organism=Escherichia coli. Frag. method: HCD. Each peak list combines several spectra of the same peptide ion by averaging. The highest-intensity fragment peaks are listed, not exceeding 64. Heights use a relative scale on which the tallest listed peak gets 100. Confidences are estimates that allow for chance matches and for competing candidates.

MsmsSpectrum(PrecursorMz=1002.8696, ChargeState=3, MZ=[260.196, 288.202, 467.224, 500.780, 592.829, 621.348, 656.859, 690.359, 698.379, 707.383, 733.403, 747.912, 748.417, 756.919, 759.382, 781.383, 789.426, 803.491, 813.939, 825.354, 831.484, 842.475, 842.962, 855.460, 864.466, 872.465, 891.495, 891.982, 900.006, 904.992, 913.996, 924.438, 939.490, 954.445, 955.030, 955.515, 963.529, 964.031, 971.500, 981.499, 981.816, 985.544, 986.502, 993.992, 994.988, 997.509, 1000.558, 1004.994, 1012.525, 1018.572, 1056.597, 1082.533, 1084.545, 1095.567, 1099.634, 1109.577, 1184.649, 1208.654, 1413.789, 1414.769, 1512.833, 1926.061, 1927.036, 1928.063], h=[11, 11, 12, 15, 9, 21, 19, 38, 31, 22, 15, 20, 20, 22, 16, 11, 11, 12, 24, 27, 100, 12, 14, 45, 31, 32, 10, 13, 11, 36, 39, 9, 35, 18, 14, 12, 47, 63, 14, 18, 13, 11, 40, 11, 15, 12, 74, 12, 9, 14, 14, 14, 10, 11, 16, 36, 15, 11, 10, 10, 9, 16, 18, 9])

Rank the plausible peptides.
{"LVHRDPLPGAQQTVNTAVPPSLSAHC[+57.0215]LK": 0.99}

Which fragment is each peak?
260.196 is y2 | 592.829 is b11^2 | 621.348 is b5 | 656.859 is b12^2 | 698.379 is b13-18^2 | 707.383 is b13^2 | 756.919 is b14^2 | 803.491 is a7 | 813.939 is b15^2 | 831.484 is b7 | 855.460 is b16-18^2 | 864.466 is b16^2 | 985.544 is b9 | 1012.525 is y9 | 1056.597 is b10 | 1109.577 is y10 | 1184.649 is b11 | 1208.654 is y11 | 1512.833 is b14

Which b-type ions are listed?
b5, b7, b9, b10, b11, b12, b13, b14, b15 and b16.

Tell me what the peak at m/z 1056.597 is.
The ion observed at m/z 1056.597 is b10. It represents the first 10 residues (LVHRDPLPGA), charge 1+.

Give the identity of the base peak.
What appears at m/z 831.484 is b7, namely the first 7 residues (LVHRDPL), charge 1+.